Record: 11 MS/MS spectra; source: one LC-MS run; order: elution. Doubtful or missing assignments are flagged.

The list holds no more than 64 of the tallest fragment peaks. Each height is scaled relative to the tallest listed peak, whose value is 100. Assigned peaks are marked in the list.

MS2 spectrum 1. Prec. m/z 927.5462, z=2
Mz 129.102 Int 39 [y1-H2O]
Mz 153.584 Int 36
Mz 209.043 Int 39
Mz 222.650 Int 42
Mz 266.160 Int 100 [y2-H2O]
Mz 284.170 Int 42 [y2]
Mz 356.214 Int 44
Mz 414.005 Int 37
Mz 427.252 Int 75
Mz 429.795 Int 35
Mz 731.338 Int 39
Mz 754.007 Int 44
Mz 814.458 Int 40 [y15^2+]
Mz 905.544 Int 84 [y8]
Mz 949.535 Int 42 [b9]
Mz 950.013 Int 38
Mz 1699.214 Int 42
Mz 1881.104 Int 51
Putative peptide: ILGTGELHKPLVIQAHK - 60%

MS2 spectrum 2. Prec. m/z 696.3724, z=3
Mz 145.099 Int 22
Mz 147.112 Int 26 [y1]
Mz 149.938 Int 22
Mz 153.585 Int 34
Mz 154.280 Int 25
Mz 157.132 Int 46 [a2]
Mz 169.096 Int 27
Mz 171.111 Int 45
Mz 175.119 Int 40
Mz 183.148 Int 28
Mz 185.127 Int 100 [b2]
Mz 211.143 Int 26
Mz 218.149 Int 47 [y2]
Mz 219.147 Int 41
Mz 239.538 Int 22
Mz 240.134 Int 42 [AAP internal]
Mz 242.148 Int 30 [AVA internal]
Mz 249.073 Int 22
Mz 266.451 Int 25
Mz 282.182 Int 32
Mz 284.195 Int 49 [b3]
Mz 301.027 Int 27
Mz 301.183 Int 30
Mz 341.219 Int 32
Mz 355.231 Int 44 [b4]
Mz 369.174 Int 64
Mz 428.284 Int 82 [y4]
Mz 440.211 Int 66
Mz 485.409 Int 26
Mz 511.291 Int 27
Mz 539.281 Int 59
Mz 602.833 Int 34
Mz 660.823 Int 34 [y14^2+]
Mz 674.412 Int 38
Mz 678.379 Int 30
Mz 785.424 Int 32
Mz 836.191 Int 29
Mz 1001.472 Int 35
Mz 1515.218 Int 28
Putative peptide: IAVAVLAEHM[+15.9949]GHGGSAAAPLAK - 90%

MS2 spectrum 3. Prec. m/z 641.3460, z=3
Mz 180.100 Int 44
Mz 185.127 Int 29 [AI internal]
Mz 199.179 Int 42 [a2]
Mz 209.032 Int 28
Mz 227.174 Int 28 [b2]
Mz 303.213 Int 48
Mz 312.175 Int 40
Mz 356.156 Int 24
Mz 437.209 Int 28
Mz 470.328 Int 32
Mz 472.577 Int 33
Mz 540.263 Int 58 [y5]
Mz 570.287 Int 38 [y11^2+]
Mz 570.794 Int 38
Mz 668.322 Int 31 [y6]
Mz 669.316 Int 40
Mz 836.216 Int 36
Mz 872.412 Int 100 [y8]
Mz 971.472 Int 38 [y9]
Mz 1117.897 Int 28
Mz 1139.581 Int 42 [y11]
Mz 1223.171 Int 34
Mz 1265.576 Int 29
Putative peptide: IIKEAIDPAVGFQGHNGR - 90%

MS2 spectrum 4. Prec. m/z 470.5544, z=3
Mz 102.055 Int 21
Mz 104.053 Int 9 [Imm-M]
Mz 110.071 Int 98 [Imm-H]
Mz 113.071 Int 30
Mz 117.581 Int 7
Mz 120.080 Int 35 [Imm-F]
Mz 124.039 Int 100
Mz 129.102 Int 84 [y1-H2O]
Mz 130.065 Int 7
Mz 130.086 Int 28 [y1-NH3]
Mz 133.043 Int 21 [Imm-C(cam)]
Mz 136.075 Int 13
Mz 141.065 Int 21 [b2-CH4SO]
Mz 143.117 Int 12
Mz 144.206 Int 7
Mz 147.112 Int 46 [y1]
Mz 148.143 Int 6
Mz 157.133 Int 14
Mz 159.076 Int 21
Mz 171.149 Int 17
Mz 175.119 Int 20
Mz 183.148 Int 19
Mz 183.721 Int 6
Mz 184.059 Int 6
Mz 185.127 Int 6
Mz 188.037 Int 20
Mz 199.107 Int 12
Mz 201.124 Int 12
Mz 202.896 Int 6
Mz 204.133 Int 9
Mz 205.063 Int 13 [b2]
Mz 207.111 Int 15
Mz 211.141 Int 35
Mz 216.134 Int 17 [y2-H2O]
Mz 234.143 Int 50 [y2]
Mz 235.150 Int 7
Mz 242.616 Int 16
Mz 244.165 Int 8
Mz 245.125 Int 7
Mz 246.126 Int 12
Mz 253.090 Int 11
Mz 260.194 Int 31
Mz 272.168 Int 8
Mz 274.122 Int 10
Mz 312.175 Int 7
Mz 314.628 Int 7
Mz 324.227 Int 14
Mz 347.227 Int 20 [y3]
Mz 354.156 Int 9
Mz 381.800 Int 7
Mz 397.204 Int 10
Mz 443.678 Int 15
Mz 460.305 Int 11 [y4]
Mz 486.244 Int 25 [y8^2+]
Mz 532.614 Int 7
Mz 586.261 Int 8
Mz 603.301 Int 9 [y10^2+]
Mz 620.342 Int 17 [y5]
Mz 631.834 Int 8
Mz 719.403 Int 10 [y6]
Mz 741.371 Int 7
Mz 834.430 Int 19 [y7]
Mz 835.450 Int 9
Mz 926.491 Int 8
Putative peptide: GM[+15.9949]SFHDVC[+57.0215]LLSK - 99%

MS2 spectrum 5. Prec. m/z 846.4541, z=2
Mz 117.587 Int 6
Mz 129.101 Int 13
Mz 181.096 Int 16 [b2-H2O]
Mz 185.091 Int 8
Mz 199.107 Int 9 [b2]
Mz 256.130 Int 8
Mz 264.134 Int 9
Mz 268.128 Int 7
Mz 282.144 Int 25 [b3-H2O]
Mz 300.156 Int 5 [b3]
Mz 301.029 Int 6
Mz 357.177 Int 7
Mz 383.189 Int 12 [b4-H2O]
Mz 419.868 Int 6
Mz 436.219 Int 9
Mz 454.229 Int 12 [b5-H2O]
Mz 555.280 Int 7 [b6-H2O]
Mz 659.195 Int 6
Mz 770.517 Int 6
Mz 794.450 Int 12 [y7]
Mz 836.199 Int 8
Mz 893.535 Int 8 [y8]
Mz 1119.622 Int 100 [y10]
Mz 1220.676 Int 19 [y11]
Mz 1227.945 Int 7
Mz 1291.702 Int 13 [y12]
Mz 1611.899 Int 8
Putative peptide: PTTTATPEVLAALHNR - 90%

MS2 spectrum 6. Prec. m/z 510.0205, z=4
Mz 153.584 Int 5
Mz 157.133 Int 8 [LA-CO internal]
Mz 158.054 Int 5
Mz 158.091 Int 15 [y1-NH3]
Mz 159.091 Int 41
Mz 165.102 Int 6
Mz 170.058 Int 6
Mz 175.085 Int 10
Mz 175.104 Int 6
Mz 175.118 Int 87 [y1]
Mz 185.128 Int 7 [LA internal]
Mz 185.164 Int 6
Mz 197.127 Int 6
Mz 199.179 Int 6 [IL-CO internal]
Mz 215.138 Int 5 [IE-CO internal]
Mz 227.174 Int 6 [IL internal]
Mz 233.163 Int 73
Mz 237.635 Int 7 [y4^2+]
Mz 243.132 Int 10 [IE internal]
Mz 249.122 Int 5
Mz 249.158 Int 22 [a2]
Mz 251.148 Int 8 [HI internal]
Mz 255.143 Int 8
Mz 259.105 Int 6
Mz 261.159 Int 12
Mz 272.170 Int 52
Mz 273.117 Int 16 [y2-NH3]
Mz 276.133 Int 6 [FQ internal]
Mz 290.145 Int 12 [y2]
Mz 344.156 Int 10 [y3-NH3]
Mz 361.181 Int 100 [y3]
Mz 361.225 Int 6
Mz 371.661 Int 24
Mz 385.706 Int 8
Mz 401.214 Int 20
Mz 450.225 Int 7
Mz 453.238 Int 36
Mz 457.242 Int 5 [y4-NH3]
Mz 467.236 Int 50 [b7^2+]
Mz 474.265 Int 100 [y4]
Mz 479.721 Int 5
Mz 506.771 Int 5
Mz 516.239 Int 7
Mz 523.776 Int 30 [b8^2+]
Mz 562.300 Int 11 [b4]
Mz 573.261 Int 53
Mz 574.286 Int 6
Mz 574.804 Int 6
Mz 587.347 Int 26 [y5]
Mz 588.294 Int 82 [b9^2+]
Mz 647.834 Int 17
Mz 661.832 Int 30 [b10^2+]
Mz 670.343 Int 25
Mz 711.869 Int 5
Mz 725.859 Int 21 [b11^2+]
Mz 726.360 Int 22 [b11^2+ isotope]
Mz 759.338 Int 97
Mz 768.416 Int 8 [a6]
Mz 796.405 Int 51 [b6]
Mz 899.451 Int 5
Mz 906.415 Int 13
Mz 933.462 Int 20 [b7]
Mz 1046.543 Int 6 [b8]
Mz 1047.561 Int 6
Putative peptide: YIERPHHIEFQILADR - 99%
Looks chimeric with: LFWGDEPR (2+, m/z 510.25): b2 261.159, y2 272.170, y3 401.214, y4 516.239, y5 573.261, y6 759.338

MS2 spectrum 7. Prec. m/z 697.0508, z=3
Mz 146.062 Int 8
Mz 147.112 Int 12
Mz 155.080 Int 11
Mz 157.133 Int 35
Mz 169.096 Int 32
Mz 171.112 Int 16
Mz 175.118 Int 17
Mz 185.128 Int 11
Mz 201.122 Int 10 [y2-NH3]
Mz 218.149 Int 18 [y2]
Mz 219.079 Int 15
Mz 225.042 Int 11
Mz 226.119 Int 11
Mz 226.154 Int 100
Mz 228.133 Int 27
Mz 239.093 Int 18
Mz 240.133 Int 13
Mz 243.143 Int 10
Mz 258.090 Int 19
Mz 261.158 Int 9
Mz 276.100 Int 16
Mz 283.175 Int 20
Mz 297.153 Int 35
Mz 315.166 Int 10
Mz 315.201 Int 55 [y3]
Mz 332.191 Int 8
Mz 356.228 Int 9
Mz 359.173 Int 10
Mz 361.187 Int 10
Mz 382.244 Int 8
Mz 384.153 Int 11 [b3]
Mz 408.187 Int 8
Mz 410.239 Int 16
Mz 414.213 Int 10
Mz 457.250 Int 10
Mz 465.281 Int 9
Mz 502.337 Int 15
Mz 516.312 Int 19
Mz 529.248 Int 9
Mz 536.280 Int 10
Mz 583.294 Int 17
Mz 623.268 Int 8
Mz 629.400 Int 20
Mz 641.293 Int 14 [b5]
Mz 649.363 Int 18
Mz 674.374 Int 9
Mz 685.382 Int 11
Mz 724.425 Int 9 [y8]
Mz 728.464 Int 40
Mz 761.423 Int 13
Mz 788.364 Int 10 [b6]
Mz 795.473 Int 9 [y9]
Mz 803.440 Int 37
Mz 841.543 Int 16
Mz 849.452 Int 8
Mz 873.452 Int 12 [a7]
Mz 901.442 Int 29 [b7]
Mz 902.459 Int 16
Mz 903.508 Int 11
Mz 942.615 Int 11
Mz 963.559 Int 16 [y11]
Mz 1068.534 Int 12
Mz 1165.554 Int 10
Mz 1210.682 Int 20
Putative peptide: YGYKEFLPKPAAPAGAIPKA - 90%

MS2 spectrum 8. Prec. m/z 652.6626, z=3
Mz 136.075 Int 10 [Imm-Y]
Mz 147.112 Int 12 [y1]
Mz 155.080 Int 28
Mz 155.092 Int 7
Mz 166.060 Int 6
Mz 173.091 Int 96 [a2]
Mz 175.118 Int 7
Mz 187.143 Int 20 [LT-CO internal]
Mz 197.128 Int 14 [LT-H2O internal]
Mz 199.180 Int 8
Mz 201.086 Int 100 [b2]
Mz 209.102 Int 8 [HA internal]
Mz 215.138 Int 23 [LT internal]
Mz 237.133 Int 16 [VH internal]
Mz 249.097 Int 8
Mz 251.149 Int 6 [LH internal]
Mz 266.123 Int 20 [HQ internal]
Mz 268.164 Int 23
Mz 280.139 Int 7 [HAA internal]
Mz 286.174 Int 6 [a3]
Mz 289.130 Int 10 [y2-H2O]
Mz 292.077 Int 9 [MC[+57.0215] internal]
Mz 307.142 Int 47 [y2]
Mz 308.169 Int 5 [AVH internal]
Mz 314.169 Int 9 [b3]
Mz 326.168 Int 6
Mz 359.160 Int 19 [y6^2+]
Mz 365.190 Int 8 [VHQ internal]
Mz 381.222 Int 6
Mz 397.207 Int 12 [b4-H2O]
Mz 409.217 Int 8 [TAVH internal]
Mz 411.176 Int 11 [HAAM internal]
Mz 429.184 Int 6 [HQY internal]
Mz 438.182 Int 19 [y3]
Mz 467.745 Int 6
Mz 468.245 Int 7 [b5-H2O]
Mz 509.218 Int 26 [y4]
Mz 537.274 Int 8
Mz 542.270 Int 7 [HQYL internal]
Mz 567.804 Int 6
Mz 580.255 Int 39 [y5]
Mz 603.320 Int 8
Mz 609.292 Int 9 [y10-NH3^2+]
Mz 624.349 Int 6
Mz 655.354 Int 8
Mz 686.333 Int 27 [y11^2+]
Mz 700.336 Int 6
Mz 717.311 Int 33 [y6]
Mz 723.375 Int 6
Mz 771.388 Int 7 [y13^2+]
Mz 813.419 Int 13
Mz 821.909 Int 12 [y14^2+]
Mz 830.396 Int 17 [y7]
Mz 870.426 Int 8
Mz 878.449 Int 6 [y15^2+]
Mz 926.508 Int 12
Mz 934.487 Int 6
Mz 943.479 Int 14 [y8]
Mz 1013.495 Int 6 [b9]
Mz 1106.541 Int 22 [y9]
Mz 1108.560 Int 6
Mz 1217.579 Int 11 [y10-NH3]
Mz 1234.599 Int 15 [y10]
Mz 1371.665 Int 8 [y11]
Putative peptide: AELTAVHQYLLHAAMC[+57.0215]K - 99%

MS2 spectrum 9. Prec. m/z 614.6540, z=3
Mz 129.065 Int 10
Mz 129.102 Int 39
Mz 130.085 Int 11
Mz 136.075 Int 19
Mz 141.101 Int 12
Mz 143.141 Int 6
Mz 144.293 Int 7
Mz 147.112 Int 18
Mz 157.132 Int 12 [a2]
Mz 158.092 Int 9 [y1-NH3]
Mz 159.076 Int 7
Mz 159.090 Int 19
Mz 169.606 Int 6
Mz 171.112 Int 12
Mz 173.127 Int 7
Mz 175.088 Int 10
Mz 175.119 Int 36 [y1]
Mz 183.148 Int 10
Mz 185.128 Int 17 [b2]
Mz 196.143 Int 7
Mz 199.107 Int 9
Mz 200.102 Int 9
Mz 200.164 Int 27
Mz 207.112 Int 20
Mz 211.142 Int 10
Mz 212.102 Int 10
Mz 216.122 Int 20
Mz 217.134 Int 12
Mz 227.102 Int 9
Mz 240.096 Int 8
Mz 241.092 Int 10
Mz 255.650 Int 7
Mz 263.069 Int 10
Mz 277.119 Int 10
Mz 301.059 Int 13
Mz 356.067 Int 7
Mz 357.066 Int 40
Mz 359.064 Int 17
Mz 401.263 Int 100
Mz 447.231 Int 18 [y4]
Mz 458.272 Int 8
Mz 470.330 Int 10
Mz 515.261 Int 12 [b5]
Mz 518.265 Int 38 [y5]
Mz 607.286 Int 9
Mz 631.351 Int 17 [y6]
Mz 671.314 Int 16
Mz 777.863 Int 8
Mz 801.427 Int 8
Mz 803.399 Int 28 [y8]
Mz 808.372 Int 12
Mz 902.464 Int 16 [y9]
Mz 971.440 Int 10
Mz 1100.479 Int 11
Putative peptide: IAMAQINPTVGDIAGNTR - 90%

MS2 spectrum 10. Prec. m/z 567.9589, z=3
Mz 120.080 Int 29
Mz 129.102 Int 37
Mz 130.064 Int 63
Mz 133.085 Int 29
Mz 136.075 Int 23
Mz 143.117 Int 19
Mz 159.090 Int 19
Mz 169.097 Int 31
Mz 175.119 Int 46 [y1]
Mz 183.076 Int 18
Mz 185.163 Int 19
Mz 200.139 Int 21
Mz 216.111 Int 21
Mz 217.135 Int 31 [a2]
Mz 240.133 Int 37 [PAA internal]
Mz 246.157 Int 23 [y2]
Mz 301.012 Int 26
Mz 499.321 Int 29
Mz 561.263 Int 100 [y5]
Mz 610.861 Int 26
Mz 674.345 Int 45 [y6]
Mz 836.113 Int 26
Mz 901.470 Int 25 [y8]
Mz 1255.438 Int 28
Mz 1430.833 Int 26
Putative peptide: MLSPAAMVNLIGEEAR - 90%

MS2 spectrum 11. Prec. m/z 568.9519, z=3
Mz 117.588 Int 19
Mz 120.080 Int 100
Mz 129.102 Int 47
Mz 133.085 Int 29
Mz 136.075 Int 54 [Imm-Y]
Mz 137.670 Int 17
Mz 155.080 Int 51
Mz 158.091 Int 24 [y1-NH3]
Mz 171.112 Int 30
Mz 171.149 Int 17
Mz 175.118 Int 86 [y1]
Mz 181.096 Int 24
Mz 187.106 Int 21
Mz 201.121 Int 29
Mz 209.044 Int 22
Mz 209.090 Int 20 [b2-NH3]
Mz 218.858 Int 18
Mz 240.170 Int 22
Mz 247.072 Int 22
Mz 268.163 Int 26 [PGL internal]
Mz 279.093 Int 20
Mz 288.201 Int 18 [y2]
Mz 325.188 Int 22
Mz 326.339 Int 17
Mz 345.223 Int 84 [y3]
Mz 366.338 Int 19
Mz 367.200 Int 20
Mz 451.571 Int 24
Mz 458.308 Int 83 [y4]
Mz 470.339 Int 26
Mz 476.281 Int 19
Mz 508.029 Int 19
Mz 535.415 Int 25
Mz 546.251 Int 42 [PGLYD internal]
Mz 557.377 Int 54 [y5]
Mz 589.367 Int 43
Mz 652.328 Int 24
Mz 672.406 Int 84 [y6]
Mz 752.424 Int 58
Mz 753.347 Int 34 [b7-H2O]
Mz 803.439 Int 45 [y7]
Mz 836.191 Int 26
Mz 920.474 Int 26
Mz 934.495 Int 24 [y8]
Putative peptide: QPPGLYDMMDVLGLR - 99%

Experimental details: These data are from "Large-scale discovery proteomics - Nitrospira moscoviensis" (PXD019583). Taxon: Nitrospira moscoviensis. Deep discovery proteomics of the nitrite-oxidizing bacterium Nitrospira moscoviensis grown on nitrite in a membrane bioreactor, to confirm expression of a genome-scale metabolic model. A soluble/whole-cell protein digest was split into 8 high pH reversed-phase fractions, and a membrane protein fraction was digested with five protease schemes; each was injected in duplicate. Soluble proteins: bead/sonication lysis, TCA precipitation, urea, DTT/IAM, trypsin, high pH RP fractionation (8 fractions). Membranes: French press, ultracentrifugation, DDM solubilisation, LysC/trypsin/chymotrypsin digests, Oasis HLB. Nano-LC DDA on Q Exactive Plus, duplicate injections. The sample: run type: fraction series; strain: M-1; genome: NZ_CP011801.1; material: cells; medium: NOB mineral salts medium with nitrite; setting: membrane bioreactor, steady state; extract: soluble protein fraction, high pH reversed-phase fractionated; fraction: high pH fraction 6. enzyme=trypsin.